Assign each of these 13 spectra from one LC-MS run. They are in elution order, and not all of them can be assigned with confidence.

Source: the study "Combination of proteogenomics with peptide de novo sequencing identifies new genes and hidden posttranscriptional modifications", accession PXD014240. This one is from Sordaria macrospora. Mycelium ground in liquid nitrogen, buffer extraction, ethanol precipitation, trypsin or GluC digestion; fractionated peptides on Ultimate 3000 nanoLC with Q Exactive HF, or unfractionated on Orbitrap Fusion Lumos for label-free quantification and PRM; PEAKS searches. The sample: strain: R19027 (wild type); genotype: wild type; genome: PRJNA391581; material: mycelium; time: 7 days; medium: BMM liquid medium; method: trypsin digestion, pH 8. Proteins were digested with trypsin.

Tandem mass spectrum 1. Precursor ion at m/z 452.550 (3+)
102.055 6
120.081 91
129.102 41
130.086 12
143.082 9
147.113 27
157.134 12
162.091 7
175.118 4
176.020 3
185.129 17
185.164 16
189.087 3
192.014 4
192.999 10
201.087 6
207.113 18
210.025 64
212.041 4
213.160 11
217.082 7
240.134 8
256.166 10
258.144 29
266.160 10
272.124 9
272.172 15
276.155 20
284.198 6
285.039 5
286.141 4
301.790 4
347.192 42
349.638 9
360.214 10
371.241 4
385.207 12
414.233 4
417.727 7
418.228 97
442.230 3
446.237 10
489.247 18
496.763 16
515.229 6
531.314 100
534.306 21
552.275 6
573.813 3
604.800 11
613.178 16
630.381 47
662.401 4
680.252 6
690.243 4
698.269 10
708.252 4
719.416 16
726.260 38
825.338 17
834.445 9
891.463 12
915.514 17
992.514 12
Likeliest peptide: not identified

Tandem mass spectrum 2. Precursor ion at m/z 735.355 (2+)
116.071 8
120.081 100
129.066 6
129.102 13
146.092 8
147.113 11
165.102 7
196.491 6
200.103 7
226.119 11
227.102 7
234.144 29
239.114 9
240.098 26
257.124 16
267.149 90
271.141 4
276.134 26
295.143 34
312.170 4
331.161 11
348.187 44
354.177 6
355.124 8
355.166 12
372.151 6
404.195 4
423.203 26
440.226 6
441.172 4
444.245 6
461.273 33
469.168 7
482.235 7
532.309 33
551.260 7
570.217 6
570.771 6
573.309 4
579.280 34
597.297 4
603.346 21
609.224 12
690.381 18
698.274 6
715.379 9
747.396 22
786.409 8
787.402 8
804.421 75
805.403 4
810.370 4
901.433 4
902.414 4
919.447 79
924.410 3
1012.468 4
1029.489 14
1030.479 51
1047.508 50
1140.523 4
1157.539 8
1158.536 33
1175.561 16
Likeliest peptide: no peptide assigned

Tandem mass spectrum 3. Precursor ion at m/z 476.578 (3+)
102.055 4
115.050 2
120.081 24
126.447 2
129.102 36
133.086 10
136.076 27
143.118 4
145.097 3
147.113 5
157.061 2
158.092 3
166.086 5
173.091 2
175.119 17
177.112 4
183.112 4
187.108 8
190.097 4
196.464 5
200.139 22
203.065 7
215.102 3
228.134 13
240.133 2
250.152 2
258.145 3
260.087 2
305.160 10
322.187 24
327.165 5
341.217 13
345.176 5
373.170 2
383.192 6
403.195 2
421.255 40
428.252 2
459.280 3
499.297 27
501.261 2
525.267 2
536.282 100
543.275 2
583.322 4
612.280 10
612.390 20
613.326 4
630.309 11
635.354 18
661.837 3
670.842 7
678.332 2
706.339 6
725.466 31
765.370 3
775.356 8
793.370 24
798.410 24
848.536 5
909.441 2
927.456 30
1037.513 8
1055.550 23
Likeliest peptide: no confident match

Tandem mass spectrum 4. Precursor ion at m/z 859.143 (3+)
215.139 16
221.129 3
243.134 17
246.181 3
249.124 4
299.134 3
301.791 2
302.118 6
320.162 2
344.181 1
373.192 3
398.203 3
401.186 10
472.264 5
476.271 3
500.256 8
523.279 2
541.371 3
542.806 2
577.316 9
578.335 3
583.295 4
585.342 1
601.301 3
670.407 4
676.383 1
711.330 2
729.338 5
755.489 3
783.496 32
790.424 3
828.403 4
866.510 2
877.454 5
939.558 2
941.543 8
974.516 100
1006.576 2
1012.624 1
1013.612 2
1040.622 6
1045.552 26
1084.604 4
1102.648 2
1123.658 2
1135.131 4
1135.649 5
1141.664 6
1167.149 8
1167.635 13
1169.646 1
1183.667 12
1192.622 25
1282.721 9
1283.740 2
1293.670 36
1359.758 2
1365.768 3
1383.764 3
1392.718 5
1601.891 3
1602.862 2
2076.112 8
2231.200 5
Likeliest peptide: unassigned

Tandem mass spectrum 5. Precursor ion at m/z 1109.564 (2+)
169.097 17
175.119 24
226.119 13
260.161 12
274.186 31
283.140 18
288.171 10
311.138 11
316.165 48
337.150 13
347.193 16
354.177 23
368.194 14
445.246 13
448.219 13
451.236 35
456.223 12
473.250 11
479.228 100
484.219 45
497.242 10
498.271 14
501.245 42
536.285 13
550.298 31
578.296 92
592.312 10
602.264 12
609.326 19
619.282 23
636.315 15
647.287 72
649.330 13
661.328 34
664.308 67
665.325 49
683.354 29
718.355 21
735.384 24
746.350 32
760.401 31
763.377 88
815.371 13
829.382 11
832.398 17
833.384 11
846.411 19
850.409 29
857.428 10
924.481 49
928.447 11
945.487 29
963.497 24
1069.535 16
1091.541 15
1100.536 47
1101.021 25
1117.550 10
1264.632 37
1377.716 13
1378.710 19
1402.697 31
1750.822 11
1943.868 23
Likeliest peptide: unidentified

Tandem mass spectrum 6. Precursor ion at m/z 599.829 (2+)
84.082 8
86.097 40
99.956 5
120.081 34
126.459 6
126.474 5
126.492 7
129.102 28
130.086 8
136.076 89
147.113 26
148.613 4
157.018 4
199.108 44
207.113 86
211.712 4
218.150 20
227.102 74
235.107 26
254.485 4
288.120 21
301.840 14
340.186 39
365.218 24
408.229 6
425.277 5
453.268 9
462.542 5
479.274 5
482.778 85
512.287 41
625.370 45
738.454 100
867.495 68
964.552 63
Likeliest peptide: unassigned

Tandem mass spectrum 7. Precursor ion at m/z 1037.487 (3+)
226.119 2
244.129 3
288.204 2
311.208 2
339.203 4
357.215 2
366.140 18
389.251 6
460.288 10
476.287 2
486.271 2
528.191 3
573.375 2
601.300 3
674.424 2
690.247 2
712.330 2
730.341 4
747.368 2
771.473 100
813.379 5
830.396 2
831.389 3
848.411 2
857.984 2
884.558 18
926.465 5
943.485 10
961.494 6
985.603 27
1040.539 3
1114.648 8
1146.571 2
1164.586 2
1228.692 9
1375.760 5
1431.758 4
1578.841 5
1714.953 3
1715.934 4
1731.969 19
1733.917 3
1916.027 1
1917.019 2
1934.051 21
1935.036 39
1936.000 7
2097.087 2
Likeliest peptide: no peptide assigned

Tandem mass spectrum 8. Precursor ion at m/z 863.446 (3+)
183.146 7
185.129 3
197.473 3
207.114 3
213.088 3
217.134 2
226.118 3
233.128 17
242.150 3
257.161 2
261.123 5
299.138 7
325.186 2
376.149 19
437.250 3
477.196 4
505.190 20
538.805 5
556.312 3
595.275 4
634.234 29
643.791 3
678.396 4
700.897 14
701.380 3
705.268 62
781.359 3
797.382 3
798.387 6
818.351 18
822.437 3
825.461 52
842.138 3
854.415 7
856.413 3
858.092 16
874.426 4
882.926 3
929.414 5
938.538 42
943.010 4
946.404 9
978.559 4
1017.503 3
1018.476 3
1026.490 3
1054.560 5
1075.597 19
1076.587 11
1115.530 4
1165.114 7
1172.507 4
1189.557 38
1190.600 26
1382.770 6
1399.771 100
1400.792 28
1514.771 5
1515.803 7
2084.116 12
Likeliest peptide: none found

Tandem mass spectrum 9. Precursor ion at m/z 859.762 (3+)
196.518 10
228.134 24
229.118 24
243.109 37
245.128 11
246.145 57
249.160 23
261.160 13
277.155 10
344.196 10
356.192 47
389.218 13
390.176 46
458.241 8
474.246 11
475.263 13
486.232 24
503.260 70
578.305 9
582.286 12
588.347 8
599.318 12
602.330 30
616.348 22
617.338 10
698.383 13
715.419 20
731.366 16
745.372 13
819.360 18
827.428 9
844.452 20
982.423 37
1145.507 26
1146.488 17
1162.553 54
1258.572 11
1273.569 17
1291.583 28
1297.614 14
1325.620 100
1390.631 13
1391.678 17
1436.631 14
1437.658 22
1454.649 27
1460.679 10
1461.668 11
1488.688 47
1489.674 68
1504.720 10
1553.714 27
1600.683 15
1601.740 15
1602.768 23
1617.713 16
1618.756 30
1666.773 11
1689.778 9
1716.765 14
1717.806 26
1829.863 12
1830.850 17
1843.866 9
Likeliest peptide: no reliable match

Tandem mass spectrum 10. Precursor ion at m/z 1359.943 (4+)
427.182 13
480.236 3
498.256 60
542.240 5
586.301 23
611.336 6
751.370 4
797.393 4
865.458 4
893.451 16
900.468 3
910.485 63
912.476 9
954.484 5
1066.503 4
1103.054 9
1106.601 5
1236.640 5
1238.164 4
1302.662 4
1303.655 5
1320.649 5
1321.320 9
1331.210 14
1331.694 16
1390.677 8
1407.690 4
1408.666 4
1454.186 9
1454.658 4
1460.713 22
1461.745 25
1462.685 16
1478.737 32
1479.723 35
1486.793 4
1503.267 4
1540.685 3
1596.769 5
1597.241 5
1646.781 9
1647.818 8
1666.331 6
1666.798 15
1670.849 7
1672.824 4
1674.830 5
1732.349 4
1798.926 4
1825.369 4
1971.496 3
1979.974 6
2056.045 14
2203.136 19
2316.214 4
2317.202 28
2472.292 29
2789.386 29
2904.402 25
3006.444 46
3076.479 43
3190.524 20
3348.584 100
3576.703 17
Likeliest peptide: no confident match

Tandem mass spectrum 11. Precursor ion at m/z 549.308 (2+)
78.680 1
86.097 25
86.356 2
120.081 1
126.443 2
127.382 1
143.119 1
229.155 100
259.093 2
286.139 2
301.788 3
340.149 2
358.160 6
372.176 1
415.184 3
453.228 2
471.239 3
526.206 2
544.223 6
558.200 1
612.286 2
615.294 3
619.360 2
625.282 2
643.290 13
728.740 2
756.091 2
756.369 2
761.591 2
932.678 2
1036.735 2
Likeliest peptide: no reliable match

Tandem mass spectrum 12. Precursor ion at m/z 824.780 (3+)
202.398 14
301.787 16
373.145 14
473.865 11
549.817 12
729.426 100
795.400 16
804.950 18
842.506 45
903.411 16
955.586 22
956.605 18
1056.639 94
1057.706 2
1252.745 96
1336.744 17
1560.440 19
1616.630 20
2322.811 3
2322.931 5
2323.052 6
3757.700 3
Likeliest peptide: none found

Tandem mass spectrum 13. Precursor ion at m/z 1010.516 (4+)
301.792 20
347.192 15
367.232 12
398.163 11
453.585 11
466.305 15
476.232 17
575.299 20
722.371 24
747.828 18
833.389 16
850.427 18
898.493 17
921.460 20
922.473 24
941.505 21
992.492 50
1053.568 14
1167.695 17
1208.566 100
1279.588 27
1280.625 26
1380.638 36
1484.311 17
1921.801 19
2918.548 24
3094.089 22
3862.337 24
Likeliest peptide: no confident match